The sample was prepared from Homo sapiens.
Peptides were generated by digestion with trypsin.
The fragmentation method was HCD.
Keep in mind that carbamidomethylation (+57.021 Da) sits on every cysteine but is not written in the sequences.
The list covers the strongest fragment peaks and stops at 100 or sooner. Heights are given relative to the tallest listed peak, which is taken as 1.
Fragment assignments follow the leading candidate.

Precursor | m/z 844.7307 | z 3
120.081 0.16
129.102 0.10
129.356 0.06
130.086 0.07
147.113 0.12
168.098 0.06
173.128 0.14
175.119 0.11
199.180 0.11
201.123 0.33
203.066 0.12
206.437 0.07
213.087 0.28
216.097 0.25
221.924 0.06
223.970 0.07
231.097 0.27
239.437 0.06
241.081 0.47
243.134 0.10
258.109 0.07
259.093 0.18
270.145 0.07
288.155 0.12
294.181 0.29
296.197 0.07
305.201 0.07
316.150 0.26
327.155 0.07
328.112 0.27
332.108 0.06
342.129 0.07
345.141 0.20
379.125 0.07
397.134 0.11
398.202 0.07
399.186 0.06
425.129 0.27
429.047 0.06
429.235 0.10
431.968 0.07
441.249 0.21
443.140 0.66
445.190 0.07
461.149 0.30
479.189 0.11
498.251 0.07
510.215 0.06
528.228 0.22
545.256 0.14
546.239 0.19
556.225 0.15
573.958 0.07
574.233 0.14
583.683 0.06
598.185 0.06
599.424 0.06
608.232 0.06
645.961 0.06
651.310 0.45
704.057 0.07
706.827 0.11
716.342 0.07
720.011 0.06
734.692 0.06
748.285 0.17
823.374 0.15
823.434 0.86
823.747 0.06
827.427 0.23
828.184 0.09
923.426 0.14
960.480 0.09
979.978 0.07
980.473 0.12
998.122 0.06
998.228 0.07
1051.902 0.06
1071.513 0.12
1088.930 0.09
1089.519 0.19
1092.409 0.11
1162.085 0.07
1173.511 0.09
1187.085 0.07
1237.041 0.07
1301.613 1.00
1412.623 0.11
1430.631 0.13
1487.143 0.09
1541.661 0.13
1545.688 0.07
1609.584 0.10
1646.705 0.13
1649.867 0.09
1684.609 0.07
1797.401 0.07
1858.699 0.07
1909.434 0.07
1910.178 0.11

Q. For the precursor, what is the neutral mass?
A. In daltons, 2531.170, from (m/z − 1.00728) × 3.

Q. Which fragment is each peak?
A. {"y1 +K": 147.11, "y2 +F": 294.18, "y3 +F": 441.25, "y7": 823.43, "y8 +H": 960.48, "y9 +E": 1089.52, "y11 +PD": 1301.61, "y11(2+)": 651.31, "y12 +E": 1430.63, "y14(2+) +SQ": 823.37, "y16(2+) +SL": 923.43, "y17(2+) +I": 979.98, "b2 +EE": 259.09, "b4 +SD": 461.15, "b5 +I": 574.23, "y1-18": 129.10, "y1-17": 130.09, "y9-18": 1071.51, "y12-18": 1412.62, "y12-18(2+)": 706.83, "y13-17": 1541.66, "b2-18": 241.08, "b3-18": 328.11, "b4-18": 443.14, "b5-18": 556.23, "a2": 231.10, "a5": 546.24, "int(IS-28)": 173.13, "int(IS)": 201.12, "int(SD)": 203.07, "int(PD)": 213.09, "int(SQ)": 216.10, "int(QE)": 258.11, "int(SLS-18)": 270.15, "int(SLS)": 288.16, "int(SDI)": 316.15, "int(ESD)": 332.11, "int(EPD)": 342.13, "int(SQE)": 345.14, "int(SDII)": 429.24, "int(ESDI)": 445.19, "int(PDEH)": 479.19, "Imm-F": 120.08, "y17(2+)+i": 980.47}

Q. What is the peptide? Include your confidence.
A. EESDIISLSQEPDEHPGDIFFK - 99%

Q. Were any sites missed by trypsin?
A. No missed cleavages.

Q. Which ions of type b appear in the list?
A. b2, b4 and b5.

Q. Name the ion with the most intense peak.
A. m/z 1301.613 is labelled y11, which refers to the last 11 residues (PDEHPGDIFFK), charge 1+.

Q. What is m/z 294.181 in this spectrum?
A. What appears at m/z 294.181 is y2, namely the last 2 residues (FK), charge 1+.